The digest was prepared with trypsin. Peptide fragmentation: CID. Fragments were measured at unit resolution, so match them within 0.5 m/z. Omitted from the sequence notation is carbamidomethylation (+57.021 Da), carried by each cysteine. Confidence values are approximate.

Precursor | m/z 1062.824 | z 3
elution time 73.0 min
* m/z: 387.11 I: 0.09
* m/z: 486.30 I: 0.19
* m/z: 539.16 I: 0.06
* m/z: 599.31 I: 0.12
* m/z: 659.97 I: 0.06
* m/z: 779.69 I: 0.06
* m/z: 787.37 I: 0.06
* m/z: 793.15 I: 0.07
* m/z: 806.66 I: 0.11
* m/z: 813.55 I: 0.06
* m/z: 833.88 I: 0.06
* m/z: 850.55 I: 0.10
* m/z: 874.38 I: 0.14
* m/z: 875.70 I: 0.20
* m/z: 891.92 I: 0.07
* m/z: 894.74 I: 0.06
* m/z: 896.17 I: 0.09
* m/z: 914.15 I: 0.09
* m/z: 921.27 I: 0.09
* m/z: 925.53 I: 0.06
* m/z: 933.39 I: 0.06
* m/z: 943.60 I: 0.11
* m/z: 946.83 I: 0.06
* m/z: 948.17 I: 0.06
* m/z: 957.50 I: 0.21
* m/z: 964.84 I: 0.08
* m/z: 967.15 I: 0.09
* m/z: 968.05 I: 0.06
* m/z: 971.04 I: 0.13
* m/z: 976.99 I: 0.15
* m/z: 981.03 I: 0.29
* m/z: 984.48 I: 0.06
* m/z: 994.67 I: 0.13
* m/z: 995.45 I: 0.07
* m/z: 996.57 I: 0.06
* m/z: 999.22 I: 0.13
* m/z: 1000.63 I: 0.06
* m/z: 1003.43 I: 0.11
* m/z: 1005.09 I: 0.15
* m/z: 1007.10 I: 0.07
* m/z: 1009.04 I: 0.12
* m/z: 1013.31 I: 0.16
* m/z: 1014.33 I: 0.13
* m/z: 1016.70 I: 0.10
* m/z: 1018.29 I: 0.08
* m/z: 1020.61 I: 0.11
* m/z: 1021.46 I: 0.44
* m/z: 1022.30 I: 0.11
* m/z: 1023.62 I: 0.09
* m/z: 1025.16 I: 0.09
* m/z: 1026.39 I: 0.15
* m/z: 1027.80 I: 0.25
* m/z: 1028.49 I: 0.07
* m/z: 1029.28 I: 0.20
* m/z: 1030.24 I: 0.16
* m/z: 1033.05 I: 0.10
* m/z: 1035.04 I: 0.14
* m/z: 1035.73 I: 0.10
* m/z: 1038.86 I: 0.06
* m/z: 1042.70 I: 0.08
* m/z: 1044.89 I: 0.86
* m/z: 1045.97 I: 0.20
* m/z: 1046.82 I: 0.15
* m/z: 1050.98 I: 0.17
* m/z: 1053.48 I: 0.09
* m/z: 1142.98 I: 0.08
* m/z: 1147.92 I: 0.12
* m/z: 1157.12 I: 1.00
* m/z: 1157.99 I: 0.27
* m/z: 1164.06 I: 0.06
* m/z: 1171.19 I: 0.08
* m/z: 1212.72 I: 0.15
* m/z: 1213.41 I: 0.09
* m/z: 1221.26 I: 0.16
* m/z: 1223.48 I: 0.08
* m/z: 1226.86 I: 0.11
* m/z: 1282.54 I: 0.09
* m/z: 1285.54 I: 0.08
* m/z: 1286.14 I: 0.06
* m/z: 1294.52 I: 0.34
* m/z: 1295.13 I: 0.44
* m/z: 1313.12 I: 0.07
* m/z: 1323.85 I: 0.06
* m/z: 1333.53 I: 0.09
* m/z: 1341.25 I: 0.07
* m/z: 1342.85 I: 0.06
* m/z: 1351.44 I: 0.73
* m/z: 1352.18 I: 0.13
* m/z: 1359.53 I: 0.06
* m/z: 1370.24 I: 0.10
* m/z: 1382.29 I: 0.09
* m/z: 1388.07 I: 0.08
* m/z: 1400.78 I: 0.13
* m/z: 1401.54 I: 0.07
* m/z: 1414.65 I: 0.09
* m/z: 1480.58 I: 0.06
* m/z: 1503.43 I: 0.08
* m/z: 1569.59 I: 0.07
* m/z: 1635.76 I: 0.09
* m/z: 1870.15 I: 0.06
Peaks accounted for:
957.50  y8
1223.48  y10 +HE
1480.58  y13 +SGI
1157.12  y21++
1221.26  y22++ +Q
1294.52  y23++ +F
1351.44  y24++ +L
1400.78  y25++ +V
387.11  b3 +CPE
486.30  b4 +V
599.31  b5 +L
874.38  b7 +FQ
1359.53  b12
1050.98  b19++
1285.54  b11-NH3 or y23-H2O++
Rank 1: CPEVLFQPSMIGMESSGIHETTYNSIMK
Reliability: high
Mods: only the fixed ones
Monoisotopic mass: 3185.4542 Da
Bond coverage: 10 of 27
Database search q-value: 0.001
Neutral mass: 3185.450 Da
Residues whose order the peaks leave open: C1-E3, P8-G12, M13-S15, S16-I18, T21-K28